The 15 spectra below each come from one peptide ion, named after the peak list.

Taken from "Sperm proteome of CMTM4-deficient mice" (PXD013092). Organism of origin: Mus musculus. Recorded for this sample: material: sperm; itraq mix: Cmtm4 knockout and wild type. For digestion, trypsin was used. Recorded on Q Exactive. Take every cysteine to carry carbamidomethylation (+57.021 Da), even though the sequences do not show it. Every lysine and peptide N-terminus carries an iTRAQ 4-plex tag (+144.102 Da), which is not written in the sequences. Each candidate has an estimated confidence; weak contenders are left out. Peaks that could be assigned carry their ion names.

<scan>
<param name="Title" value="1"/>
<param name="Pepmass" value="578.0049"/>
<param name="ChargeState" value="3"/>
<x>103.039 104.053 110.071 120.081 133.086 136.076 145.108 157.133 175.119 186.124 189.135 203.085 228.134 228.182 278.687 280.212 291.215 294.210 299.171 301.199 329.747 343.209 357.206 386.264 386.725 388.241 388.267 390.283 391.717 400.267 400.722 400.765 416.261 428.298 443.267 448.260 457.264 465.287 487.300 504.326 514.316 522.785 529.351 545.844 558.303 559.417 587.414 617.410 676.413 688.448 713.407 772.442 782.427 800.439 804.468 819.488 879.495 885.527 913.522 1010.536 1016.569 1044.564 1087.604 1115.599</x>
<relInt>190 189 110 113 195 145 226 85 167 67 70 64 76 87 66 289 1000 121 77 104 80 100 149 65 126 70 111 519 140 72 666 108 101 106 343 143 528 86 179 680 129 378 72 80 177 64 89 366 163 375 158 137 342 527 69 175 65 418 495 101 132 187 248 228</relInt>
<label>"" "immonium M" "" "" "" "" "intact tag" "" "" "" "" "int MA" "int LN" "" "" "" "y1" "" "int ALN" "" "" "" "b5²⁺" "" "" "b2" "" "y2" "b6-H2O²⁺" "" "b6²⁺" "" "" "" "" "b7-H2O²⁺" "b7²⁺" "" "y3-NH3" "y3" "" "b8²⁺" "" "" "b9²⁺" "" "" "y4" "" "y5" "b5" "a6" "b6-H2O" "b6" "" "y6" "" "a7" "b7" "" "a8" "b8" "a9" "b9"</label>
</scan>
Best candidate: SRPVESIMALNVK
Chance of being right: 0.99
Chemical formula: C70[13C]6H134N20[15N]2O21S; Error: -1.6 ppm; Bonds covered: 9 of 12; Organism: Mus musculus

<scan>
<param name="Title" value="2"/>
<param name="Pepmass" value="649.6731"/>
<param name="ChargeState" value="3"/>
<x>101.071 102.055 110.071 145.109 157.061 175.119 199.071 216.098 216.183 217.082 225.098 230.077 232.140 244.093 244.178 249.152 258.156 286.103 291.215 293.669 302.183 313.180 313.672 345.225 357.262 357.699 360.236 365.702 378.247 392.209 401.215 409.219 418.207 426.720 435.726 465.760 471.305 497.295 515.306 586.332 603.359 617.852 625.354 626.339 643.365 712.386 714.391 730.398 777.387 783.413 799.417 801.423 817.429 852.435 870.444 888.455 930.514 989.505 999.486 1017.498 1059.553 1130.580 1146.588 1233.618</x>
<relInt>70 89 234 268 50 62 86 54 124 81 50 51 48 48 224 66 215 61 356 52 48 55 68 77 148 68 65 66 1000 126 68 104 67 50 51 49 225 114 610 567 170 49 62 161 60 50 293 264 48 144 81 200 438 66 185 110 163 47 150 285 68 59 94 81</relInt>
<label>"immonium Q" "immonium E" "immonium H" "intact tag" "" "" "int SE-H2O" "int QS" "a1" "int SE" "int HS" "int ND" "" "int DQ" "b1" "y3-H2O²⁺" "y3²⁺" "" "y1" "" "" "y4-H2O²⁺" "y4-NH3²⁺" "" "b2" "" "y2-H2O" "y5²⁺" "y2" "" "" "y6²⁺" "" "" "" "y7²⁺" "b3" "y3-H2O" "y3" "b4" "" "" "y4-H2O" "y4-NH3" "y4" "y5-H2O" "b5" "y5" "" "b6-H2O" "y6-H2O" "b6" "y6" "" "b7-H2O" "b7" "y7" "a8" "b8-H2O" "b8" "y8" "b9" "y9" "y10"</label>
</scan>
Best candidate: VLNDQSSELSSQHSK
Chance of being right: 0.99
Chemical formula: C75[13C]6H135N23[15N]2O30; Error: +1.3 ppm; Bonds covered: 14 of 14; Organism: Mus musculus

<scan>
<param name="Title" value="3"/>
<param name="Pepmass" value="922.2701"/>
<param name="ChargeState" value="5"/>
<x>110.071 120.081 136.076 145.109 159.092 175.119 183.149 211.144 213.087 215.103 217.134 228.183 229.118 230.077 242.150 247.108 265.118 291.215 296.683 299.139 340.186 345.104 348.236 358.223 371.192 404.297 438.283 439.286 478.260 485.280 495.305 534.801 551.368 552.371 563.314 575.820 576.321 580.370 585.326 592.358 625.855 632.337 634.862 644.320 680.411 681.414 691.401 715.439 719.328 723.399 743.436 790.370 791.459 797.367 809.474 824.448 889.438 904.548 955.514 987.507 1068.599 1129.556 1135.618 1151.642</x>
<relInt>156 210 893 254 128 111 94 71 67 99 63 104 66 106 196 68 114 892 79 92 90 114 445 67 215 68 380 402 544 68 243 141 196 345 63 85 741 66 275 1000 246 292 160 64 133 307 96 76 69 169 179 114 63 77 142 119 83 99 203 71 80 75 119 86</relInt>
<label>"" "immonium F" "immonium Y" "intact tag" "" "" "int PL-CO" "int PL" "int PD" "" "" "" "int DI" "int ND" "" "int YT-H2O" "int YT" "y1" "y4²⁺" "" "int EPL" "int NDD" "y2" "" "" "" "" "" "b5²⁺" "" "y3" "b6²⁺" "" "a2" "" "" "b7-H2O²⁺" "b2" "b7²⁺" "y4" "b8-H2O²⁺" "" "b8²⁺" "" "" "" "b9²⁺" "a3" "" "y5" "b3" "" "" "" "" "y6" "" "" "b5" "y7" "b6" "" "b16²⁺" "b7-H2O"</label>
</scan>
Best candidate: KYYPDITVIVADDSKEPLEINDDYVEYYTMPFGK
Chance of being right: 0.90
Chemical formula: C202[13C]12H320N42[15N]4O64S; Error: -1.4 ppm; Bonds covered: 15 of 33; Organism: Mus musculus

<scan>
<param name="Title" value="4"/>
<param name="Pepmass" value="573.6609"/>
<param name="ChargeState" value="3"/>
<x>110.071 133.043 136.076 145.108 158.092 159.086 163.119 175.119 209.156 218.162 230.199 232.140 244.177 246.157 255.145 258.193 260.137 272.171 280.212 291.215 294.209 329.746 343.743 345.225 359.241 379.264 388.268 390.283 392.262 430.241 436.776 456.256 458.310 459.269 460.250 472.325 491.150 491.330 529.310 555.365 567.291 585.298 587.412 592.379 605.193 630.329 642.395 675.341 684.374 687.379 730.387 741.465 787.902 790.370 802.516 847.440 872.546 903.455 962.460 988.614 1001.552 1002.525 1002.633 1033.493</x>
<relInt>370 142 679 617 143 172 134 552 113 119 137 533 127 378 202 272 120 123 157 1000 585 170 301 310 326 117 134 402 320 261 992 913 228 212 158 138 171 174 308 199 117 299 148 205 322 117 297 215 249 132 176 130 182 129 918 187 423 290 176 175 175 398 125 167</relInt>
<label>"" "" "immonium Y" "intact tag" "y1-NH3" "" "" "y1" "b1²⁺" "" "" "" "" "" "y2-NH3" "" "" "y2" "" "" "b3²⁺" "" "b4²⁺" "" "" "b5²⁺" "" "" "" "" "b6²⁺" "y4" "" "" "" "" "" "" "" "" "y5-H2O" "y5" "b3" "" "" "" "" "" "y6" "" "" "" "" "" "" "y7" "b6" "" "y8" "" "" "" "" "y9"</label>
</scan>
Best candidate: KVAVADYVEPSPR
Chance of being right: 0.99
Chemical formula: C72[13C]6H127N19[15N]2O22; Error: +0.1 ppm; Bonds covered: 10 of 12; Organism: Mus musculus

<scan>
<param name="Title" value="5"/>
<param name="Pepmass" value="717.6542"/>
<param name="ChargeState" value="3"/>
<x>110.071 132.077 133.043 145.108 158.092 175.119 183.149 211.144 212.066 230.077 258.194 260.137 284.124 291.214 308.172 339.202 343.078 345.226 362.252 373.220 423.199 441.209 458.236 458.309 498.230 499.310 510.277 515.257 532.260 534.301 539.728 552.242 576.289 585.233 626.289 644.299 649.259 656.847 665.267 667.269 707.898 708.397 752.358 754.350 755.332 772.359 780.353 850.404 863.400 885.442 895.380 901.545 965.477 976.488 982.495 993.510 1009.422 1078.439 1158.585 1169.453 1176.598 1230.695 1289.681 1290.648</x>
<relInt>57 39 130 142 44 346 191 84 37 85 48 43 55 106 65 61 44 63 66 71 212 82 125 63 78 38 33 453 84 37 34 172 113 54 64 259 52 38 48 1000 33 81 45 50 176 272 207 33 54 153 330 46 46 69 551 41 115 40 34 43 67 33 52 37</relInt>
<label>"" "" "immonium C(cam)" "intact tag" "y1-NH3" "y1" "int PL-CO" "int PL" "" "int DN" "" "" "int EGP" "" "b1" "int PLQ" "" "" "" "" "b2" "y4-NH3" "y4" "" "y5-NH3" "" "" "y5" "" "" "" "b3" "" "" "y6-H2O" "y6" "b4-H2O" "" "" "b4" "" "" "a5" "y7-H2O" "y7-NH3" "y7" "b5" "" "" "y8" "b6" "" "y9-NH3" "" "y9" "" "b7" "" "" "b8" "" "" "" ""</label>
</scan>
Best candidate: YDEDIDNCPLQEGPGER
Chance of being right: 0.99
Chemical formula: C86[13C]3H135N24[15N]O35S; Error: +3.0 ppm; Bonds covered: 14 of 16; Organism: Mus musculus

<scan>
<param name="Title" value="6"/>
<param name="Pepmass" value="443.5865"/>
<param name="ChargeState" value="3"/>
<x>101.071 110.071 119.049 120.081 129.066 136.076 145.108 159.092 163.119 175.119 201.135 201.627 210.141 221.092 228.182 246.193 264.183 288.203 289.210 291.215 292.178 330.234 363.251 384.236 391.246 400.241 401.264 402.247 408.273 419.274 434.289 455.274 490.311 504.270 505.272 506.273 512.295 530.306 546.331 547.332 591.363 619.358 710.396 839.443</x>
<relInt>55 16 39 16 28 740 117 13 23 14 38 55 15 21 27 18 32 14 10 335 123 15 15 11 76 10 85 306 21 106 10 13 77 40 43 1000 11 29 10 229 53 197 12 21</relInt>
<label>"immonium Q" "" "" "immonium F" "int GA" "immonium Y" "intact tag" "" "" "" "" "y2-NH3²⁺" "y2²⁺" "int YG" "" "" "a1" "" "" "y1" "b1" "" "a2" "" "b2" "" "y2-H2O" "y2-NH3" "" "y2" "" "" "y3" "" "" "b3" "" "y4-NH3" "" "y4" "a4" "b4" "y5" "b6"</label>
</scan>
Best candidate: FVDLYGAQK
Chance of being right: 0.99
Chemical formula: C57[13C]6H97N13[15N]2O16; Error: -0.2 ppm; Bonds covered: 8 of 8; Organism: Mus musculus

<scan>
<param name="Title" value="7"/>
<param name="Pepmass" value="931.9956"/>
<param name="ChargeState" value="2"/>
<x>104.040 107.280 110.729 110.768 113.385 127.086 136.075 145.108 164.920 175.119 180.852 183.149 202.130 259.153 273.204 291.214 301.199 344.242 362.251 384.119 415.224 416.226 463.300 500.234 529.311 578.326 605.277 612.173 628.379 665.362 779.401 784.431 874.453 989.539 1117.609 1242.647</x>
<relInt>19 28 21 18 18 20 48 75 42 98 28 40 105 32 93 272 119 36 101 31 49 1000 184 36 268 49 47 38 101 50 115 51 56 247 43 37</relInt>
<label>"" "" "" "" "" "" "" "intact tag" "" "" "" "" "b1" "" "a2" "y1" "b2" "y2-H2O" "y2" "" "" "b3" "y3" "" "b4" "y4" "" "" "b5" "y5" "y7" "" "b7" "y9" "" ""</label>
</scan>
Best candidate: GVDIVMDPLGGSDTAK
Chance of being right: 0.99
Chemical formula: C74[13C]6H135N19[15N]2O27S; Error: +3.6 ppm; Bonds covered: 12 of 15; Organism: Mus musculus

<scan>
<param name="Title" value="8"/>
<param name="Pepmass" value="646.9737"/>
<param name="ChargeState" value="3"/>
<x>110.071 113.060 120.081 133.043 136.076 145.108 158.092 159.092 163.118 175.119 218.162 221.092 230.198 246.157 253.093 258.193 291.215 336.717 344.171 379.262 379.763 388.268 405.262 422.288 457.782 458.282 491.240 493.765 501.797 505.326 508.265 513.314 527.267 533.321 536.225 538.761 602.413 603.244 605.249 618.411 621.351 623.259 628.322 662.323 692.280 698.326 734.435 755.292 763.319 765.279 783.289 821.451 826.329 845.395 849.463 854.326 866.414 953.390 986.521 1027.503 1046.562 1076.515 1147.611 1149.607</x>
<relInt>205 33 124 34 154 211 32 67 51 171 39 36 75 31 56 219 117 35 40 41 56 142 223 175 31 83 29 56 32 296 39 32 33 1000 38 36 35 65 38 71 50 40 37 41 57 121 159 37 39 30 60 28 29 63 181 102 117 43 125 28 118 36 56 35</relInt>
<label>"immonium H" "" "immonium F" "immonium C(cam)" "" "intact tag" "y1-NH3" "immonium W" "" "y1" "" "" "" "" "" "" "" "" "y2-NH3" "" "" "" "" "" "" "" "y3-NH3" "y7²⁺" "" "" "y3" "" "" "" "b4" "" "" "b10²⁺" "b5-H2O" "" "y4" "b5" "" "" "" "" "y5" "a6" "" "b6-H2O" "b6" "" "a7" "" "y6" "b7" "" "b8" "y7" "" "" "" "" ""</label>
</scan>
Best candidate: SCGSSCAVHDLIFWR
Chance of being right: 0.99
Chemical formula: C81[13C]3H127N24[15N]O24S2; Error: -0.3 ppm; Bonds covered: 10 of 14; Organism: Mus musculus

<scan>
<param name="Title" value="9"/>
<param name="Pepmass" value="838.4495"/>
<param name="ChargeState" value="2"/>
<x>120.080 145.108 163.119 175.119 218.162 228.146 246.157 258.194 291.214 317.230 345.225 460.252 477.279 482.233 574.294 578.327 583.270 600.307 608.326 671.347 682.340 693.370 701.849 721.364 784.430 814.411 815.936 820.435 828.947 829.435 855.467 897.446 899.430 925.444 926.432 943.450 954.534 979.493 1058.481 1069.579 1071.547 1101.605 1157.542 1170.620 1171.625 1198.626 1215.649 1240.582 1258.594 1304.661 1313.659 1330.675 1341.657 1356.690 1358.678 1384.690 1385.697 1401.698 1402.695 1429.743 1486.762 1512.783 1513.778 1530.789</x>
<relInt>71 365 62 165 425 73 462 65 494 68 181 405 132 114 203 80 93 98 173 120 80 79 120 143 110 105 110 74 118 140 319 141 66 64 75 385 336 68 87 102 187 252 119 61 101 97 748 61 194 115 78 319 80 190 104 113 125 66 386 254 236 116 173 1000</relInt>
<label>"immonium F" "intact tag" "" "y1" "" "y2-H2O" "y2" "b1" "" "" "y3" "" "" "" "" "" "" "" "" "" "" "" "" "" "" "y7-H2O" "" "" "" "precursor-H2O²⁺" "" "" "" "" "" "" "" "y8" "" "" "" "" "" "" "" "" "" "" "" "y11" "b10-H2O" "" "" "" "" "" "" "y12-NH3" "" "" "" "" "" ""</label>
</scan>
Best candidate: INPVEFNPEFVAR
Chance of being right: 0.90
Chemical formula: C75[13C]3H118N19[15N]O21; Error: -0.4 ppm; Bonds covered: 6 of 12; Organism: Mus musculus

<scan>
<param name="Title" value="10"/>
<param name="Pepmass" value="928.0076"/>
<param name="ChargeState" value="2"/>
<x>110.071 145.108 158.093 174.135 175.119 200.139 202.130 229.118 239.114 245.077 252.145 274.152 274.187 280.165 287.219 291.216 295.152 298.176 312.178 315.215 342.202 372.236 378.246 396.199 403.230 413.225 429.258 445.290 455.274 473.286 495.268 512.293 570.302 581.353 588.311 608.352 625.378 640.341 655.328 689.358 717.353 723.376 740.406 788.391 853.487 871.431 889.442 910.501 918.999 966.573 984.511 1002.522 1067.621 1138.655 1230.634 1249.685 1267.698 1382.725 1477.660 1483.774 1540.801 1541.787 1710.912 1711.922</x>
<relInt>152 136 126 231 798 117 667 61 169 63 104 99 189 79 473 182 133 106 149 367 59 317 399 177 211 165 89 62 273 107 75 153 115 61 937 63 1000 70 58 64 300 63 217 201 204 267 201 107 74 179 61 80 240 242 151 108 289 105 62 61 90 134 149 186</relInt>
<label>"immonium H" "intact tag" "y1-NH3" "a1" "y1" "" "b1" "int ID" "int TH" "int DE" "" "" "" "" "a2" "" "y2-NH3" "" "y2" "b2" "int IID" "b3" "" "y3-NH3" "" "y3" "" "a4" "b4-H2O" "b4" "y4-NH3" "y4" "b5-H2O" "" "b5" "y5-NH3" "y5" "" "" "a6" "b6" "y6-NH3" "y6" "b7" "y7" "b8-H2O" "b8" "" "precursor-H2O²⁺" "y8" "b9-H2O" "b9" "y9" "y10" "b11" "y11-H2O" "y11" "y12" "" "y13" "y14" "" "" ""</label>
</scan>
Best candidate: GIGTDEATIIDIVTHR
Chance of being right: 0.99
Chemical formula: C77[13C]3H135N22[15N]O27; Error: +2.0 ppm; Bonds covered: 15 of 15

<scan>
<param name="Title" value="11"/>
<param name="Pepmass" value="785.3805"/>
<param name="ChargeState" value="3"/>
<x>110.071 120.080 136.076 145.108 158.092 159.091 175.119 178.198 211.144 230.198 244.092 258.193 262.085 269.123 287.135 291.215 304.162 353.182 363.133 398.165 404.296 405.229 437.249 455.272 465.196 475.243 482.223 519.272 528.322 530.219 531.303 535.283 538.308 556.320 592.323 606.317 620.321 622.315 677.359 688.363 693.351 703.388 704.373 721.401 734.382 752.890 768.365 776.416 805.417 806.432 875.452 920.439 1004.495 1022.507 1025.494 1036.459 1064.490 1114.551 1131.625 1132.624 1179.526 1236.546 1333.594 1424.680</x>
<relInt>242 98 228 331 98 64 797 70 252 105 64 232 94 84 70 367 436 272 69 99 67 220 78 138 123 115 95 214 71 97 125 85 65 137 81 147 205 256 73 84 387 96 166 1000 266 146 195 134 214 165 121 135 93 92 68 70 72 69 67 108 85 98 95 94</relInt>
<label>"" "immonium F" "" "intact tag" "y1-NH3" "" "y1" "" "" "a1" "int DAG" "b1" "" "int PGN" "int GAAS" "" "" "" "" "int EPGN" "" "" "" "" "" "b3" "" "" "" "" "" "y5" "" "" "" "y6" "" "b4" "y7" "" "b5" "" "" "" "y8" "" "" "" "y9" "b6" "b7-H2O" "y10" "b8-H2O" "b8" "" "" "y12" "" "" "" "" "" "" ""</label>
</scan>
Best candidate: IGCFALSEPGNGSDAGAASTTAR
Chance of being right: 0.99
Chemical formula: C94[13C]3H156N29[15N]O36S; Error: +4.5 ppm; Bonds covered: 14 of 22; Organism: Mus musculus

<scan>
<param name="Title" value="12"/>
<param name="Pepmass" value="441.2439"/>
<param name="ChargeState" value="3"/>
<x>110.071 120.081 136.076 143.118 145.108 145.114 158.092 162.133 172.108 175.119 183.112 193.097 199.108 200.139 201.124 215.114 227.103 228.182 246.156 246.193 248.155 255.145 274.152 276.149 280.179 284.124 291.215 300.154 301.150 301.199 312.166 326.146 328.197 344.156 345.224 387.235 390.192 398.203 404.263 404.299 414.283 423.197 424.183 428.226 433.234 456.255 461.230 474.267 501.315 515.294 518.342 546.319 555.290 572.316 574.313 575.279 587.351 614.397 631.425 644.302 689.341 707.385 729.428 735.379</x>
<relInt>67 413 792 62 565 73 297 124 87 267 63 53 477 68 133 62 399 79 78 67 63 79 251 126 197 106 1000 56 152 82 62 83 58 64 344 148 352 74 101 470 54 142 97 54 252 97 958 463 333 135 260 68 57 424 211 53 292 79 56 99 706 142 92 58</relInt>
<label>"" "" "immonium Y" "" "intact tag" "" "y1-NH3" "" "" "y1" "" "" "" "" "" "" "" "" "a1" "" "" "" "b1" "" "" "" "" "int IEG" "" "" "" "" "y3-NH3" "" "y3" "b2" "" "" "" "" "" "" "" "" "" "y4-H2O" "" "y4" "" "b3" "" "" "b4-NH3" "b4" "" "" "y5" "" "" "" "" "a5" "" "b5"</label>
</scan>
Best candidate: ELQGYIEGIR
Chance of being right: 0.99
Chemical formula: C56[13C]3H96N15[15N]O18; Error: -4.6 ppm; Bonds covered: 8 of 9; Organism: Mus musculus

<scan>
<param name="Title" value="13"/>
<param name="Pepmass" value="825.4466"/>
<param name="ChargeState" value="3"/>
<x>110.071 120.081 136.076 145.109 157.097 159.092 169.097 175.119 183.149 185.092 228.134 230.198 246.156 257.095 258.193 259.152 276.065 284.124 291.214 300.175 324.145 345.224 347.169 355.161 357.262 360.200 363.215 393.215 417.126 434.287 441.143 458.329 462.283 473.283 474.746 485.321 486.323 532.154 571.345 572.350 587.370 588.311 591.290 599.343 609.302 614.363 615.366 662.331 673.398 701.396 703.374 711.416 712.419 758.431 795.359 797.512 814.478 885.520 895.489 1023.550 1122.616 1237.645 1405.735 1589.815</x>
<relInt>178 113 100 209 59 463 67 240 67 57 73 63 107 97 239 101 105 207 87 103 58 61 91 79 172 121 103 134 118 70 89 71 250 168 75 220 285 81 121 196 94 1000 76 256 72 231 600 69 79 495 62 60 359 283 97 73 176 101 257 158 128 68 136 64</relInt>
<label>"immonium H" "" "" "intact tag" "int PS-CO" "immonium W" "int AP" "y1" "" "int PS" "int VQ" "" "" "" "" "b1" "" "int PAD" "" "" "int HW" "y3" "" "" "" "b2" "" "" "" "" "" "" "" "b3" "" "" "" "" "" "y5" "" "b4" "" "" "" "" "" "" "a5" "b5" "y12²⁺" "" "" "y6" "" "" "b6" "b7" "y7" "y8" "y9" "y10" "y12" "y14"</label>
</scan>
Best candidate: NTLDLIAPSPADVQHWVQGLR
Chance of being right: 0.99
Chemical formula: C108[13C]3H176N31[15N]O32; Error: -0.8 ppm; Bonds covered: 16 of 20; Organism: Mus musculus

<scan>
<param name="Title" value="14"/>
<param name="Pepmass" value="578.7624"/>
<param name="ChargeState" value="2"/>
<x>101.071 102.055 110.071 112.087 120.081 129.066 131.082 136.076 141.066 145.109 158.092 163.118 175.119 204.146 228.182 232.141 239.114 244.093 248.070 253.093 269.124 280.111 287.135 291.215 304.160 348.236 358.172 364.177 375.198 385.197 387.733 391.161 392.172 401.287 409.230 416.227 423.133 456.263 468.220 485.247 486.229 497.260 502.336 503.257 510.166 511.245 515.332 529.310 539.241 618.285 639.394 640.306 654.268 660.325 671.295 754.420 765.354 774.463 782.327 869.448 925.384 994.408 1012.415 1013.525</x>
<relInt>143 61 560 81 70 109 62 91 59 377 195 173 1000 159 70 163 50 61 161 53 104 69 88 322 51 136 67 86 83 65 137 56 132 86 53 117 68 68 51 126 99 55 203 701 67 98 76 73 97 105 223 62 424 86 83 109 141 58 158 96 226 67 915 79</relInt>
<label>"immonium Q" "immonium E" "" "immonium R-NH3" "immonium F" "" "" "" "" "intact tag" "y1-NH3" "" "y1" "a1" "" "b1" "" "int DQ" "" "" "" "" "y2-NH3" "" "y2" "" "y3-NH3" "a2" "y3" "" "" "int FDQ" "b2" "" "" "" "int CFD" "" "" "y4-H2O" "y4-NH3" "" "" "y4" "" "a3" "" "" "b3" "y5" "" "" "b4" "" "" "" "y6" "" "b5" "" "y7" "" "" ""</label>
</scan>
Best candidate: SCFDQAER
Chance of being right: 0.99
Chemical formula: C44[13C]3H73N14[15N]O17S; Error: +0.2 ppm; Bonds covered: 7 of 7

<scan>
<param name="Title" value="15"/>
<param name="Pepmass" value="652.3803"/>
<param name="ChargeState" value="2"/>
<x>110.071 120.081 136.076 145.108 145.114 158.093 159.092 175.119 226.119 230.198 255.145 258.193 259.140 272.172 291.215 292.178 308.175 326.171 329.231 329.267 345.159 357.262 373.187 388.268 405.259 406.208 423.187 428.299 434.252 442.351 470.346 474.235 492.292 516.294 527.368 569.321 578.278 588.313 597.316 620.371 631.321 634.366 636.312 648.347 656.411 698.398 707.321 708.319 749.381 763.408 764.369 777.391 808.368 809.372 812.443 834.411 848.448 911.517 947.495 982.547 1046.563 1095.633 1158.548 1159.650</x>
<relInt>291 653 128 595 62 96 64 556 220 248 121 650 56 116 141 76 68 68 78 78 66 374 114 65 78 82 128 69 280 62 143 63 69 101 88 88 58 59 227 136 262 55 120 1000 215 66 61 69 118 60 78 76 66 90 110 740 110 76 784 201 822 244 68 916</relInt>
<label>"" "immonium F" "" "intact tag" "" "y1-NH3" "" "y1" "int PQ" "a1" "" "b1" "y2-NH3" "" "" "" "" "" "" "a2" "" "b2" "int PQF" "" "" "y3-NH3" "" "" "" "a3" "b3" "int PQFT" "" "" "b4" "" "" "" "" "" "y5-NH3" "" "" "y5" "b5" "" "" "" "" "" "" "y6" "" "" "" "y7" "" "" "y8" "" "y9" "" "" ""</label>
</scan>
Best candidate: LVLGEPQFTR
Chance of being right: 0.99
Chemical formula: C57[13C]3H98N15[15N]O16; Error: +3.3 ppm; Bonds covered: 6 of 9; Organism: Mus musculus